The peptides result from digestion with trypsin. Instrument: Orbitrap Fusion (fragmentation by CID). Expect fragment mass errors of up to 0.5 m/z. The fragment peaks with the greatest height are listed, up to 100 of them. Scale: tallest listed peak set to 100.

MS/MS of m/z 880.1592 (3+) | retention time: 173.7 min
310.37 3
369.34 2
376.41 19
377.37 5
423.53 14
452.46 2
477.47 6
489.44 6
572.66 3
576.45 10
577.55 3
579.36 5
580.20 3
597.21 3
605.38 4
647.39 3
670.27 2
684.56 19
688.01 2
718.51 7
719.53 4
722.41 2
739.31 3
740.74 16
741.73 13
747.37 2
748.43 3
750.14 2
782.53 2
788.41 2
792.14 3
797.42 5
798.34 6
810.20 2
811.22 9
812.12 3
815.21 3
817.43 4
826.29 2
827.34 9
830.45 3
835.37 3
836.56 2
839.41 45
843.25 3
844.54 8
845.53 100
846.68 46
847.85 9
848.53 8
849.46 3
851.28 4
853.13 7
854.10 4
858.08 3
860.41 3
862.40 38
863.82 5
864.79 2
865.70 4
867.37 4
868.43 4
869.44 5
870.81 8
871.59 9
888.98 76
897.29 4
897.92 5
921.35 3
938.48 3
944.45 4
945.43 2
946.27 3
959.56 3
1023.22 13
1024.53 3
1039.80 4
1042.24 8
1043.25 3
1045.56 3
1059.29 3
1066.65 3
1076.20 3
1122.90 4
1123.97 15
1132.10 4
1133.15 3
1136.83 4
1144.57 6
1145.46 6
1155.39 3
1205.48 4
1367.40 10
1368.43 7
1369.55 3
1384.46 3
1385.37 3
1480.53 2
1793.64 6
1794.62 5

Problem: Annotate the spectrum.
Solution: 376.41: y1 +K[TMT6plex] | 489.44: y2 +L | 576.45: y3 +S | 647.39: y4 +A | 748.43: y5 +T | 845.53: y6 +P | 423.53: y6++ | 1045.56: y8 +TV | 867.37: b8 | 938.48: b9 +A | 1367.40: b13 | 684.56: b13++ | 740.74: b14++ +I | 827.34: y6-H2O | 1023.22: b20-H2O++ | 839.41: b16-H2O++ or a8 | 377.37: y1 isotope | 577.55: y3 isotope | 846.68: y6 isotope | 1368.43: b13 isotope

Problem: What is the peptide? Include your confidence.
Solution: NLGPWGELATDNVILTVPTASLK[TMT6plex]
Confidence: confident

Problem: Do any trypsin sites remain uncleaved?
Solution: None were missed.

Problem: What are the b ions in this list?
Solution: b8, b9, b13 and b14.

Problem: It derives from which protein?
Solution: TRPM8 channel-associated factor 2 (Tcaf2, Q921K8), residues 658 to 680.